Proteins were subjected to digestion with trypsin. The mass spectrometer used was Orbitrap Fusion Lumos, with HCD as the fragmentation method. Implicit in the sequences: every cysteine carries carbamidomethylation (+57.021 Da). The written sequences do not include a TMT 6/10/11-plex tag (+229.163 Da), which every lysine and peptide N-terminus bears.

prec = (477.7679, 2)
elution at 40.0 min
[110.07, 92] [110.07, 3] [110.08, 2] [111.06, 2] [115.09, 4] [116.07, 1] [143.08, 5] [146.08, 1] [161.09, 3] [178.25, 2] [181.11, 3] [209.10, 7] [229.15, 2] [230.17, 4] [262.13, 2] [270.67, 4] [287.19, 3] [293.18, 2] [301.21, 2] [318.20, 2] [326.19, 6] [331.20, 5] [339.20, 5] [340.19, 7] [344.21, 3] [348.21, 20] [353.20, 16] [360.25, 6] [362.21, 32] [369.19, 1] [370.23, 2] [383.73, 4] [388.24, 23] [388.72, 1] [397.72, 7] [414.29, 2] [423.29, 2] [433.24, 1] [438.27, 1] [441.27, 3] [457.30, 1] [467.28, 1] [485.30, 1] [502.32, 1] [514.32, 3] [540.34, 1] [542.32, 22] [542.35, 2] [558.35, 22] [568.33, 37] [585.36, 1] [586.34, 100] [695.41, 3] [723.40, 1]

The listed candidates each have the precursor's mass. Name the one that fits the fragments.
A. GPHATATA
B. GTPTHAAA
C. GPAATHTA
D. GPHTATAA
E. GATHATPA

Answer: B (GTPTHAAA).

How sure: 99%
Ions assigned: 110.07 (immonium H), 143.08 (y2-H2O), 161.09 (y2), 181.11 (internal HA-CO), 209.10 (internal HA), 230.17 (tag ion), 287.19 (b1), 353.20 (b5-H2O++), 360.25 (a2), 362.21 (b5++), 369.19 (y4), 370.23 (b2-H2O), 388.24 (b2), 388.72 (b6-H2O++), 397.72 (b6++), 433.24 (b7++), 457.30 (a3), 467.28 (b3-H2O), 485.30 (b3), 558.35 (a4), 568.33 (b4-H2O), 586.34 (b4), 695.41 (a5), 723.40 (b5)